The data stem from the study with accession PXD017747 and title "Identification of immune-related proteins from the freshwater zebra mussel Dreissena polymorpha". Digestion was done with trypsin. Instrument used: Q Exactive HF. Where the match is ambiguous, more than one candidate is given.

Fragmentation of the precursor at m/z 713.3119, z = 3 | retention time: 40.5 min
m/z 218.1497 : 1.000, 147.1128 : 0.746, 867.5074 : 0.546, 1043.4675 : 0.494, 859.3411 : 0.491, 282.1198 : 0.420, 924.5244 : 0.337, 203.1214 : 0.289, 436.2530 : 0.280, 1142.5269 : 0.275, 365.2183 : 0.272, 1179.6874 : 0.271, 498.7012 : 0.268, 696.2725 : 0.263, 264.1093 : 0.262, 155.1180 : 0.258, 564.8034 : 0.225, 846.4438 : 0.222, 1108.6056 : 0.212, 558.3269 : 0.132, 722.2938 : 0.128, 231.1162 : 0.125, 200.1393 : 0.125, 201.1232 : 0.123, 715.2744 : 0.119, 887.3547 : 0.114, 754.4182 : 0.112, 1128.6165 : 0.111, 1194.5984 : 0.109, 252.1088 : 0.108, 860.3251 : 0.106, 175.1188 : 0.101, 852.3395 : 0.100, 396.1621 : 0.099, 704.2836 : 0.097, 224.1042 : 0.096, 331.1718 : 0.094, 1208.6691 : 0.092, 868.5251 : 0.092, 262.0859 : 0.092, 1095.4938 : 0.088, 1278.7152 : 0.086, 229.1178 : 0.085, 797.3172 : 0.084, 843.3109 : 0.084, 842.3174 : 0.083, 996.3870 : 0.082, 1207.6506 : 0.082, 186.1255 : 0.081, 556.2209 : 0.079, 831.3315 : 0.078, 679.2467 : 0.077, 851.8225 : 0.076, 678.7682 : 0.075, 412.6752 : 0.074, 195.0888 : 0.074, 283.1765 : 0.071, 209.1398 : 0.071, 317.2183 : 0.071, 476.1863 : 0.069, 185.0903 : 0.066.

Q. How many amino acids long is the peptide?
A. 19 amino acid residues.

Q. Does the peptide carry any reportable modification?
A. Yes, list carbamidomethylation on C11.

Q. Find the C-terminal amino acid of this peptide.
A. Lysine, symbol K.

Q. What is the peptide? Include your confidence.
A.
- SGHNDANYHVC[+57.0215]TSMQAFAK [high]

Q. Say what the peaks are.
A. 147.1128 is y(1), 195.0888 is internal-GH, 200.1393 is y(2)-H2O, 201.1232 is y(2)-NH3, 218.1497 is y(2), 252.1088 is internal-HN, 262.0859 is internal-C[+57.0215]T, 264.1093 is b(3)-H2O, 282.1198 is b(3), 365.2183 is y(3), 396.1621 is b(4), 436.2530 is y(4), 498.7012 is b(9)(2+), 678.7682 is b(12)(2+), 679.2467 is b(7)-NH3, 696.2725 is b(7), 722.2938 is b(13)(2+), 842.3174 is b(8)-NH3, 843.3109 is b(15)-NH3(2+), 851.8225 is b(15)(2+), 859.3411 is b(8), 887.3547 is b(16)(2+), 996.3870 is b(9), 1043.4675 is y(9), 1142.5269 is y(10)

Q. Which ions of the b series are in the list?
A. b3, b4, b7, b8, b9, b12, b13, b15 and b16.